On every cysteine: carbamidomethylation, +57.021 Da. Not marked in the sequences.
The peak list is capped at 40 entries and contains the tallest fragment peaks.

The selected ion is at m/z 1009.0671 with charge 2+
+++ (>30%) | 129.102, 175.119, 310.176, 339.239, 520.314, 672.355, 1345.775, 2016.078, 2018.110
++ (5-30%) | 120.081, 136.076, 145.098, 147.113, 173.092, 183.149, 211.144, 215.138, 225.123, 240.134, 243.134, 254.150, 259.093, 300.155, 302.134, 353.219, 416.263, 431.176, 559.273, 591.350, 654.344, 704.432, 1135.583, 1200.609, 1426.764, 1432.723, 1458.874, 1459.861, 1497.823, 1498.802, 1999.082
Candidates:
1. TAEEKLGTQLEILAPIKY (99%)
PTMs: none
Calculated monoisotopic mass: 2016.1143 Da
Error: +2.6 ppm
Intensity explained: 54%
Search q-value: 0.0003
Organism: Brachypodium distachyon
Residues whose order the peaks leave open: T1-A2, G7-E11, P15-I16, K17-Y18
Ions assigned:
m/z 136.076: immonium Y
m/z 145.098: a2+
m/z 173.092: b2+
m/z 183.149: int PI-CO
m/z 211.144: int PI
m/z 215.138: int LE-CO
m/z 225.123: int LE-H2O
m/z 243.134: int LE
m/z 259.093: int EE
m/z 302.134: b3+
m/z 310.176: y2+
m/z 339.239: int PIK
m/z 431.176: b4+
m/z 520.314: y4+
m/z 559.273: b5+
m/z 591.350: y5+
m/z 654.344: b6-H2O+
m/z 672.355: b6+
m/z 704.432: y6+
m/z 1200.609: b11+
m/z 1345.775: y12+
m/z 1426.764: b13+
m/z 1458.874: y13+
m/z 1497.823: b14+

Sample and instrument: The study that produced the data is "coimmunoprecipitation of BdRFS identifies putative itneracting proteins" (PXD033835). The sample was taken from Brachypodium distachyon. Protease for the digest: trypsin. Data were collected on Q Exactive HF. Note that fragments of known charge are reported as if singly charged.